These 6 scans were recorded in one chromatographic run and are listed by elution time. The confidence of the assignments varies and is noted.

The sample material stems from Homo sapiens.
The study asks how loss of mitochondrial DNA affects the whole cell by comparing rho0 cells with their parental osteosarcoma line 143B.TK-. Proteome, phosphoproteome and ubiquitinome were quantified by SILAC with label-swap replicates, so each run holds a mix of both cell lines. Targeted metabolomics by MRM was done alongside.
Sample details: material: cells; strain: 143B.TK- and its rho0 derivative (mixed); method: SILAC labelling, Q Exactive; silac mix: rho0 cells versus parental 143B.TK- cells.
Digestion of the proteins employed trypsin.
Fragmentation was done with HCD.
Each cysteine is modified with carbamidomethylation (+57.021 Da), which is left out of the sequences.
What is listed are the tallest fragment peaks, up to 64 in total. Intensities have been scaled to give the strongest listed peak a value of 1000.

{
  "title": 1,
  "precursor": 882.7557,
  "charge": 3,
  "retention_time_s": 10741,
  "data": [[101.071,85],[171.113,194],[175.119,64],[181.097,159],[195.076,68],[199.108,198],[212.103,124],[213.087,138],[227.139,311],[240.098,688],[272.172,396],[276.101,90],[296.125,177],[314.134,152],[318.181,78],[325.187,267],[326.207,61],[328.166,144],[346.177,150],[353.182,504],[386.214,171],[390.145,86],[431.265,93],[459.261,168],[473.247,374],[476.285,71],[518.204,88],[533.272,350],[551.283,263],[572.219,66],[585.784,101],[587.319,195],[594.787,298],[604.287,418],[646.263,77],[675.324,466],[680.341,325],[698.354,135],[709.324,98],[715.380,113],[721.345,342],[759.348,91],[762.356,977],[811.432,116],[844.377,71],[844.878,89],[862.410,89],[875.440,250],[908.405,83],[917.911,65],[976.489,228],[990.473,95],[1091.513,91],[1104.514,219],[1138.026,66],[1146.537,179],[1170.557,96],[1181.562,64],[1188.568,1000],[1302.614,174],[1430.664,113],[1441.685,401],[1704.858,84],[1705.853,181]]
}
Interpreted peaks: y1 +R 175.119 | y2 +P 272.172 | y3 +N 386.214 | y4 +S 473.247 | y5 +M 604.287 | y6 +A 675.324 | y7 +S 762.356 | y8 +L 875.440 | y9 +T 976.489 | y10 +D 1091.513 | y11 +P 1188.568 | y11++ 594.787 | y12 +N 1302.614 | y13 +Q 1430.664 | y11-H2O 1170.557 | y11-H2O++ 585.784 | b2-H2O 240.098 | b3-H2O 353.182 | b5-H2O 551.283 | b6-H2O 698.354 | b7-H2O 811.432 | b12-NH3 1441.685 | internal PT-CO 171.113 | internal PT-H2O 181.097 | internal PT 199.108 | internal NP 212.103 | internal PD 213.087 | internal PDT-H2O 296.125 | internal PDT 314.134 | internal PTF-H2O 328.166 | internal PTF 346.177 | internal LPTF 459.261 | internal PTFLQ 587.319 | internal PTFLQQ 715.380 | Q immonium 101.071
Putative peptide: Q(deam)QLPTFLQQMQNPDTLSAMSNPR
Confidence in the match: uncertain
Alternatives: QQLPTFLQ(deam)QMQNPDTLSAMSNPR, outside chance; QQLPTFLQQ(deam)MQNPDTLSAMSNPR, outside chance
Localization is not certain.

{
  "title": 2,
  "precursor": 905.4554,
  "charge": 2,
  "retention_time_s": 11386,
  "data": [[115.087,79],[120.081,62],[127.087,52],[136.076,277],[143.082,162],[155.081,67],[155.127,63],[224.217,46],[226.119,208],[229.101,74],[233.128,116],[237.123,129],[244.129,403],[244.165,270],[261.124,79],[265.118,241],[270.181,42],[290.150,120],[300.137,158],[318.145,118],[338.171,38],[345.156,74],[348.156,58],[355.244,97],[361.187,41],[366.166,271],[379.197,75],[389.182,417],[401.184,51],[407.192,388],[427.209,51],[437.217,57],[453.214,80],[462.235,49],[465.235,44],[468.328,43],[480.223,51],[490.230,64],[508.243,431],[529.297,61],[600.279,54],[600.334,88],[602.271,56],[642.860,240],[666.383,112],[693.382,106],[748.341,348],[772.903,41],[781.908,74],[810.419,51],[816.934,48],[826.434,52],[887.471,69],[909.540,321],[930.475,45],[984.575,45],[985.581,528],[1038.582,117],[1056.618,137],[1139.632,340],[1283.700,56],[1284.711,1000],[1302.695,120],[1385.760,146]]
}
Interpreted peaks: y2 +PK 244.165 | y5 +GLD 529.297 | y6 +A 600.334 | y9 +PVI 909.540 | y10 +E 1038.582 | y11 +T 1139.632 | y12 +Y 1302.695 | y14++ +PY 781.908 | y15++ +G 810.419 | b3 +(carb)-FGP 345.156 | y14-H2O++ 772.903 | internal GPY 318.145 | F immonium 120.081 | Y immonium 136.076
Putative peptide: (carb)-FGPYYTEPVIAGLDPK
Confidence in the match: secure

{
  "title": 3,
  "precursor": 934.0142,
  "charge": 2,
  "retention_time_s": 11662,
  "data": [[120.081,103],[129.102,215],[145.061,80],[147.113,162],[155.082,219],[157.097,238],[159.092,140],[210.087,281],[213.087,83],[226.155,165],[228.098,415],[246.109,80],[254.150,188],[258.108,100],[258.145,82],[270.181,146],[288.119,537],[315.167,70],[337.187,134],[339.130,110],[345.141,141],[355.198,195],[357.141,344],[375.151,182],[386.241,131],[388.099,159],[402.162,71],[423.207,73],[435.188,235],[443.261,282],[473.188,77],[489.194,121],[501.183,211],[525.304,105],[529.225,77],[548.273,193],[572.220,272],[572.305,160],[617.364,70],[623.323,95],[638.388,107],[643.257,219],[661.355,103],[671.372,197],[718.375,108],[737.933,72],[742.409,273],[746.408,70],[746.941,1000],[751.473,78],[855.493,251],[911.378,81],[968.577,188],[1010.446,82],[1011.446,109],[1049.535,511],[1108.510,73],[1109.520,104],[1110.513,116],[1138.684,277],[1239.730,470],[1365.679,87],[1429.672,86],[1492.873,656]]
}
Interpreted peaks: y1 +K 147.113 | y4 +PAA 386.241 | y5 +G 443.261 | y6 +E 572.305 | y7 +V 671.372 | y8 +A 742.409 | y9 +L 855.493 | y10 +L 968.577 | y12 +GL 1138.684 | y13 +T 1239.730 | y16 +PGV 1492.873 | y16++ 746.941 | b1 +(carb)-T 145.061 | b2 +T 246.109 | b3 +E 375.151 | b5 +PG 529.225 | y1-H2O 129.102 | y16-H2O++ 737.933 | b2-H2O 228.098 | b3-H2O 357.141 | internal PG 155.082 | internal GV 157.097 | internal PGV 254.150 | internal GVT 258.145 | internal GVTG 315.167 | internal PGVT 355.198 | internal PGVTGL 525.304
Putative peptide: (carb)-TTEPGVTGLLLAVEGPAAK
Confidence in the match: secure

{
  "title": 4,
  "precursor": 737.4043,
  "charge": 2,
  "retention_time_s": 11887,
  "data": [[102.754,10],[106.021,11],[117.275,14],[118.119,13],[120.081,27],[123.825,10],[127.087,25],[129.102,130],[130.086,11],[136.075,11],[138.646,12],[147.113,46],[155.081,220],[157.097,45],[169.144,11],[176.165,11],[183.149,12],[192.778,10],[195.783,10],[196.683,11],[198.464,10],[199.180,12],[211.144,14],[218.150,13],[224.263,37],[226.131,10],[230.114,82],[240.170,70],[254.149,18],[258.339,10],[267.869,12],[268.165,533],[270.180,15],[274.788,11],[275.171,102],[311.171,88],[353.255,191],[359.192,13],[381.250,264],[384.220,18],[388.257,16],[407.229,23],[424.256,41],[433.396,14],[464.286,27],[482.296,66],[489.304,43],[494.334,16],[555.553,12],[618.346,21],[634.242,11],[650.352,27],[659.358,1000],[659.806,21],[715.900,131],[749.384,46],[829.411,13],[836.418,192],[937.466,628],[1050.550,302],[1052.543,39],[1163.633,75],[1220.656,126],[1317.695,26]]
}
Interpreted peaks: y1 +K 147.113 | y2 +A 218.150 | y3 +G 275.171 | y4 +I 388.257 | y5 +T 489.304 | y6 +E 618.346 | y7 +M 749.384 | y8 +S 836.418 | y9 +T 937.466 | y10 +I 1050.550 | y11 +L 1163.633 | y12 +G 1220.656 | y13++ +P 659.358 | b1 +(carb)-L 157.097 | b2 +P 254.149 | b3 +G 311.171 | b4 +L 424.256 | y1-NH3 130.086 | y13-H2O++ 650.352 | a1 129.102 | internal PG-CO 127.087 | internal PG 155.081 | internal PGL 268.165 | internal PGLI 381.250 | internal PGLIT 482.296
Putative peptide: (carb)-LPGLITSMETIGAK
Confidence in the match: secure

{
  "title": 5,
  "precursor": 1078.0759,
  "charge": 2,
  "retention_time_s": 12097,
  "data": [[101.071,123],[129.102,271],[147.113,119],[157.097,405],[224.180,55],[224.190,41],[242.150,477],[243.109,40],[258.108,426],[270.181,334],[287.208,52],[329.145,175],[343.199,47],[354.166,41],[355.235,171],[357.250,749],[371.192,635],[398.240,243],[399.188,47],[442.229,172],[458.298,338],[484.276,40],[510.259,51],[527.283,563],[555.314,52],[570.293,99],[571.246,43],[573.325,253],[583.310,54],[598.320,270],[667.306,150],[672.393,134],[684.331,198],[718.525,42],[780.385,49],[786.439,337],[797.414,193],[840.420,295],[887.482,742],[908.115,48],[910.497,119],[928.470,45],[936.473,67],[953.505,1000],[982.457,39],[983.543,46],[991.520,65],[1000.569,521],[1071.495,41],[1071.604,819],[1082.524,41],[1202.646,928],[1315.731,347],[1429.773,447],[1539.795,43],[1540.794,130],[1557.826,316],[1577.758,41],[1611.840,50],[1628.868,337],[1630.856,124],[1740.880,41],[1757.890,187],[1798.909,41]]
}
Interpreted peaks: y1 +K 147.113 | y3 +PL 357.250 | y4 +T 458.298 | y5 +D 573.325 | y6 +V 672.393 | y7 +N 786.439 | y8 +T 887.482 | y9 +L 1000.569 | y10 +A 1071.604 | y11 +M 1202.646 | y12 +L 1315.731 | y13 +N 1429.773 | y14 +Q 1557.826 | y15 +A 1628.868 | b1 +(carb)-I 157.097 | b2 +L 270.181 | b3 +Q 398.240 | b4 +E 527.283 | b5 +A 598.320 | b7 +QN 840.420 | b8 +L 953.505 | b16 1798.909 | y5-H2O 555.314 | y9-NH3 983.543 | y14-NH3 1540.794 | y15-NH3 1611.840 | y16-NH3 1740.880 | y18-NH3++ 991.520 | b4-NH3 510.259 | b8-NH3 936.473 | a1 129.102 | internal LQ 242.150 | internal QN 243.109 | internal QE 258.108 | internal QEA 329.145 | internal LQE 371.192 | internal LQEA 442.229 | Q immonium 101.071
Putative peptide: (carb)-ILQEAQNLMALTNVDTPLK
Confidence in the match: secure

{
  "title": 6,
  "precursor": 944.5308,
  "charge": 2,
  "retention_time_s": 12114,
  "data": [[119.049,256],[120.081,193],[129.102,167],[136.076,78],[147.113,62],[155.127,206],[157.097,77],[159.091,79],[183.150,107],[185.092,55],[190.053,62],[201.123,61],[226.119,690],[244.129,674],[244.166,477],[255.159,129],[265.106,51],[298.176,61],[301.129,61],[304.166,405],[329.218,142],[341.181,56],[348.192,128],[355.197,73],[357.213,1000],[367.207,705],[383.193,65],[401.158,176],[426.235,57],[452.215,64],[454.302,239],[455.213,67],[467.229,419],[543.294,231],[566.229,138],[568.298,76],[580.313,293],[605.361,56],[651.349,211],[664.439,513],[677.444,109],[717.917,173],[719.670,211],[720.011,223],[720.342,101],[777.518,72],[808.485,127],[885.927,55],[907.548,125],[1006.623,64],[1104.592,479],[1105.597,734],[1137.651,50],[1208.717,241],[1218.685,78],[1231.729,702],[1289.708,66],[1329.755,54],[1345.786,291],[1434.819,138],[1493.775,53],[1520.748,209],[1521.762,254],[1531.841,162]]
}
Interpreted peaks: y1 +K 147.113 | y2 +P 244.166 | y4 +PI 454.302 | y6 +PL 664.439 | y7 +I 777.518 | y11 1231.729 | b2 +(carb)-TV 244.129 | b3 +L 357.213 | b4 +W 543.294 | y1-H2O 129.102 | b2-H2O 226.119 | a3 329.218 | internal PEDL 455.213 | internal PEDLI 568.298 | W immonium 159.091
Putative peptide: (carb)-TVLWNPEDLIPLPIPK
Confidence in the match: secure